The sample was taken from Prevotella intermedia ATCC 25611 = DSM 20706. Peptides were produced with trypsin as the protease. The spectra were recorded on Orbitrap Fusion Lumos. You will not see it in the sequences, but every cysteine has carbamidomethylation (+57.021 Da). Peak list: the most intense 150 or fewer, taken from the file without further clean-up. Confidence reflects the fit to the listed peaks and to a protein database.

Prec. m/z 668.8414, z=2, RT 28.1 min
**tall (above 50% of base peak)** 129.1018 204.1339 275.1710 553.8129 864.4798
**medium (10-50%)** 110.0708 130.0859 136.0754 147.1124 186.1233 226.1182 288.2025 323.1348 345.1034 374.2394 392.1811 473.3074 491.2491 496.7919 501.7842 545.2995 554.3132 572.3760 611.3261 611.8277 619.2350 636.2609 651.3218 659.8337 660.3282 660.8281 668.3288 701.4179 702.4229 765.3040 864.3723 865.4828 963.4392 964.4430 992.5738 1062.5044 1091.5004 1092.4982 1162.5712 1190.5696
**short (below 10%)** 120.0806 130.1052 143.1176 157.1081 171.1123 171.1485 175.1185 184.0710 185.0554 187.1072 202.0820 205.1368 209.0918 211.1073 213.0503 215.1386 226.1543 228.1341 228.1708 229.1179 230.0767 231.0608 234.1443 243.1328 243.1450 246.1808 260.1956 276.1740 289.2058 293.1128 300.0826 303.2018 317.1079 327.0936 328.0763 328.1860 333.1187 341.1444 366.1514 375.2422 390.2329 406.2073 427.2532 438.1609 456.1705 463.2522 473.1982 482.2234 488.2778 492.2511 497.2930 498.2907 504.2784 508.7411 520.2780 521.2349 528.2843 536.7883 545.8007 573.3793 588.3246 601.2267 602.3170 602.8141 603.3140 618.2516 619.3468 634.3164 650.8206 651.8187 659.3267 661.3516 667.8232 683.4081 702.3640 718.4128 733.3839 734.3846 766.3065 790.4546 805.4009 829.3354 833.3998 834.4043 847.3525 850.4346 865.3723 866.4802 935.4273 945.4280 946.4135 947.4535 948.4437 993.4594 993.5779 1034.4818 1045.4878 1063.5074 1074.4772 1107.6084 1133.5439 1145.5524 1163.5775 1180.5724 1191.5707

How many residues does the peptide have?
It contains 12 residues.

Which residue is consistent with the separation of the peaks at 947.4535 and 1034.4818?
Subtraction gives 87.0283, which matches the residue mass of serine (S) (87.0320).

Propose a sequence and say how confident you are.
RGINFNMNSGVK (very high, 99%)

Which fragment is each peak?
immonium F 120.0806
y1-18 129.1018
y1-17 130.0859
y1-18 13C 130.1052
y1 147.1124
y2-18 228.1708
y2 246.1808
y3 303.2018
y4 390.2329
y5 504.2784
b9-18(2+) 508.7411
b5 588.3246
parent-18(2+) 659.8337
parent-17(2+) 660.3282
parent-17(2+) 13C 660.8281
b6 702.3640
b7 833.3998
b7 13C 834.4043
b8 947.4535
b9 1034.4818
a10 1063.5074
b10-17 1074.4772
b10 1091.5004
b10 13C 1092.4982
y11-18 1162.5712
y11-18 13C 1163.5775
y11 1180.5724
b11 1190.5696
b11 13C 1191.5707

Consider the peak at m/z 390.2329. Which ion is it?
The peak at m/z 390.2329 comes from y4, that is, the last 4 residues (SGVK), charge 1+.